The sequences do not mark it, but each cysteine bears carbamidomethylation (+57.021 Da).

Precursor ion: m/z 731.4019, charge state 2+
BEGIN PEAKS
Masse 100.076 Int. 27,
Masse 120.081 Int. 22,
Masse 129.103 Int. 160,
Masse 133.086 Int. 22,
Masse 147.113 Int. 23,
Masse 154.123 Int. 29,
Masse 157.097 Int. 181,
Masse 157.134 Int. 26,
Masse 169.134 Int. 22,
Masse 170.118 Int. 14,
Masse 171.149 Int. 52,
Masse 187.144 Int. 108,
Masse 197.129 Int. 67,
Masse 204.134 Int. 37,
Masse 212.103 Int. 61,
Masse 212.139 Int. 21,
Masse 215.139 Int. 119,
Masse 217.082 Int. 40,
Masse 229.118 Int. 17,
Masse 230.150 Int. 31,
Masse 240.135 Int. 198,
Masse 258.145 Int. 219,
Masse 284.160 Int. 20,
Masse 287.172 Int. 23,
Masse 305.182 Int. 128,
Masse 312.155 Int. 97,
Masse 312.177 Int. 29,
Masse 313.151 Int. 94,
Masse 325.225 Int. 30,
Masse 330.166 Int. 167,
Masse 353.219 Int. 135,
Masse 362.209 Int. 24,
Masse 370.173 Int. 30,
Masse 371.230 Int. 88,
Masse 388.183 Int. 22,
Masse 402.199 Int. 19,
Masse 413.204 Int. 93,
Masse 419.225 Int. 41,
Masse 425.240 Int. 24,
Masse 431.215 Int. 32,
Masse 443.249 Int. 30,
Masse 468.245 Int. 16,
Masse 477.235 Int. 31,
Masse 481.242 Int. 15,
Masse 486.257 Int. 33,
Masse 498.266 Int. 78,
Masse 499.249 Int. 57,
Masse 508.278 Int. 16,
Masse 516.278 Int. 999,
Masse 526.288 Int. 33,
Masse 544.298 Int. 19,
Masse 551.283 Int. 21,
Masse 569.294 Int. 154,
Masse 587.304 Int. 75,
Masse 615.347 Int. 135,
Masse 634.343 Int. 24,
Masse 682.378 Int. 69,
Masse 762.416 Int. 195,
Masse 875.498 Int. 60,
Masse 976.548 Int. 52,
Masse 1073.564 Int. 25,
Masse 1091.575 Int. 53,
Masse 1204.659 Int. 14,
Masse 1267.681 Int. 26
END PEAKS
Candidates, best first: {"[Carbamyl]-LTLDTIFVPNTGK": "90%"}
Mods: carbamylation on the N-terminus; Formula: C66H108N16O21; Calculated mass: 1460.7875 Da; Matched intensity: 88%; Bonds covered: 12 of 12; Protein: Non-selective voltage-gated ion channel VDAC3 (Vdac3, Q60931); Measured neutral mass: 1460.789 Da; Order not fixed by the main ion series: none
Peak annotations:
- 147.113: y1
- 204.134: y2
- 305.182: y3
- 419.225: y4
- 516.278: y5
- 615.347: y6
- 762.416: y7
- 875.498: y8
- 976.548: y9
- 1091.575: y10
- 1204.659: y11
- 157.097: b1
- 258.145: b2
- 371.230: b3
- 486.257: b4
- 587.304: b5
- 287.172: y3-H2O
- 402.199: y4-NH3
- 498.266: y5-H2O
- 499.249: y5-NH3
- 1073.564: y10-H2O
- 240.135: b2-H2O
- 353.219: b3-H2O
- 468.245: b4-H2O
- 569.294: b5-H2O
- 682.378: b6-H2O
- 129.103: a1
- 230.150: a2
- 169.134: int. VP-CO
- 187.144: int. TL-CO
- 197.129: int. VP
- 212.103: int. PN
- 215.139: int. TL
- 217.082: int. DT
- 229.118: int. LD
- 312.155: int. TLD-H2O
- 313.151: int. PNT
- 330.166: int. TLD
- 362.209: int. TIF
- 370.173: int. PNTG
- 431.215: int. TLDT
- 443.249: int. LDTI
- 477.235: int. DTIF
- 120.081: imm. F

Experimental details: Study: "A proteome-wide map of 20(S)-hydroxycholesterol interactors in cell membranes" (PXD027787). The sample material stems from Mus musculus. Digested with trypsin. The technique used to fragment the peptides was HCD.